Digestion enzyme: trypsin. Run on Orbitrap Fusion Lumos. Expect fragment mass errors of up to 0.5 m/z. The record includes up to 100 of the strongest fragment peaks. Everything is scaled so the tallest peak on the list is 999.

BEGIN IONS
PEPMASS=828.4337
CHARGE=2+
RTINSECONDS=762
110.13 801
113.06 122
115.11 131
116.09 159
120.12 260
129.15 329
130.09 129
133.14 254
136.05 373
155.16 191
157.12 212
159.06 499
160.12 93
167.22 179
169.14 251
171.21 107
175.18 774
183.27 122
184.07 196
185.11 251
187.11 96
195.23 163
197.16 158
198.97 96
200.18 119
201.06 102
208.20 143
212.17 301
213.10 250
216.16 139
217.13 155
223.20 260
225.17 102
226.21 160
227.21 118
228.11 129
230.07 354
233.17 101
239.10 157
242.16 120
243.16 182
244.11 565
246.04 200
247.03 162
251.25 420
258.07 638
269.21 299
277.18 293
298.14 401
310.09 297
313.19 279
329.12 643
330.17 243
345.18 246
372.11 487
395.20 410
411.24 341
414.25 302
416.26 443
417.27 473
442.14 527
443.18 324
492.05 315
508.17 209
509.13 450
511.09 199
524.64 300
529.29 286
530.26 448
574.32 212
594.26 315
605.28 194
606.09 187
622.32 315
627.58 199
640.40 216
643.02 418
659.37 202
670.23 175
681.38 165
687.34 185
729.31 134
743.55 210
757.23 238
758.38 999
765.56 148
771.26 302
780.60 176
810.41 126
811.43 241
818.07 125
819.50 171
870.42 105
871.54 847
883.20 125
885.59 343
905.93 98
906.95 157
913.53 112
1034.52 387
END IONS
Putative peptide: NPC(cam)HLYIVEILER - 99%
Mods: carbamidomethylation on C3
Molecular formula: C74H118N20O21S
Calculated monoisotopic mass: 1654.8501 Da
Matched intensity: 32%
Bond coverage: 10 of 12
What each peak is: 110.13 imm(H); 136.05 imm(Y); 157.12 y1-18; 175.18 y1; 184.07 a2; 212.17 b2; 372.11 b3; 417.27 y3; 509.13 b4; 530.26 y4; 574.32 y9^2; 594.26 a5; 605.28 b5-17; 622.32 b5; 643.02 y10^2; 659.37 y5; 758.38 y6; 819.50 precursor-18^2; 871.54 y7; 1034.52 y8